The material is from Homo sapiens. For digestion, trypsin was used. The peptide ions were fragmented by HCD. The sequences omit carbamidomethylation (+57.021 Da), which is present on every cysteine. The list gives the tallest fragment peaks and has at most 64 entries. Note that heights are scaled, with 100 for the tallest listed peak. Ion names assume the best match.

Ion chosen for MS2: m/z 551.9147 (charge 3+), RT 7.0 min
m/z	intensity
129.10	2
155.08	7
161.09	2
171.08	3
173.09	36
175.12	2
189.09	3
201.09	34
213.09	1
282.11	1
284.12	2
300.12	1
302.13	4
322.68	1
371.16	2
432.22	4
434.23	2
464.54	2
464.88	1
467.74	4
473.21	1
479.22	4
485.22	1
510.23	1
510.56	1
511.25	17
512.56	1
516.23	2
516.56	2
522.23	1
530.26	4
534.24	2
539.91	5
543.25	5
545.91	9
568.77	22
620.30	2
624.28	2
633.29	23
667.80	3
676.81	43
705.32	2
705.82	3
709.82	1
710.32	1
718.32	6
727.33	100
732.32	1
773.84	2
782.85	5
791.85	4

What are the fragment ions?
* 175.12 = y1
* 434.23 = y4
* 620.30 = y6
* 432.22 = y8++
* 467.74 = y9++
* 511.25 = y10++
* 568.77 = y11++
* 633.29 = y12++
* 676.81 = y13++
* 727.33 = y14++
* 485.22 = y14+++
* 791.85 = y15++
* 201.09 = b2
* 302.13 = b3
* 624.28 = y12-H2O++
* 667.80 = y13-H2O++
* 718.32 = y14-H2O++
* 782.85 = y15-H2O++
* 284.12 = b3-H2O
* 371.16 = b4-H2O
* 173.09 = a2
* 545.91 = parent-H2O+++
* 161.09 = internal TS-CO
* 171.08 = internal TS-H2O
* 189.09 = internal TS

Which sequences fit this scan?
AETSEDSASRGETTGR
Certainty: 0.99
Alternatives: none found